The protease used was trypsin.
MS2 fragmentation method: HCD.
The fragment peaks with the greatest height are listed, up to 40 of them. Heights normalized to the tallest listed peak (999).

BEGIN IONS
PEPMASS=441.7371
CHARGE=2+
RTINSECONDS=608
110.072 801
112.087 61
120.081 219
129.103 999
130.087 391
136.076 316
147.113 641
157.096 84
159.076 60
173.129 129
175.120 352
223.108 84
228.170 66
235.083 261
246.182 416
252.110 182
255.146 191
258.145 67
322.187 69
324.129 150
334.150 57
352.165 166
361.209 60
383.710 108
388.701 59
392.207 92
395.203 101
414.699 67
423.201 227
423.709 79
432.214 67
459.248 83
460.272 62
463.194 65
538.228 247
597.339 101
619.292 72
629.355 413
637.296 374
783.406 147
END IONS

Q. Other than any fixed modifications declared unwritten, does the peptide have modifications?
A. No, none.

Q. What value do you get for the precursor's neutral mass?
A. From (m/z − 1.00728) × 2 we get 881.460 Da.

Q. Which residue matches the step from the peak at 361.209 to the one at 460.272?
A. Taking the difference yields 99.063, in agreement with valine (V), residue mass 99.068.

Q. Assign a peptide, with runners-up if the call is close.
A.
1. VGEHVDVK [fairly high, 90%]
2. VGDHLDVK [very low, 5%]
Another sequence also explains some of the peaks.

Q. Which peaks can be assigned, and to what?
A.
- y1, 147.113
- y2, 246.182
- y3, 361.209
- y4, 460.272
- y5, 597.339
- y7, 783.406
- y7^2, 392.207
- b2, 157.096
- b4, 423.201
- b6, 637.296
- y1-NH3, 130.087
- y2-H2O, 228.170
- b6-H2O, 619.292
- a2, 129.103
- a3, 258.145
- a4, 395.203
- internal-GEH, 324.129
- internal-HVD, 352.165
- imm H, 110.072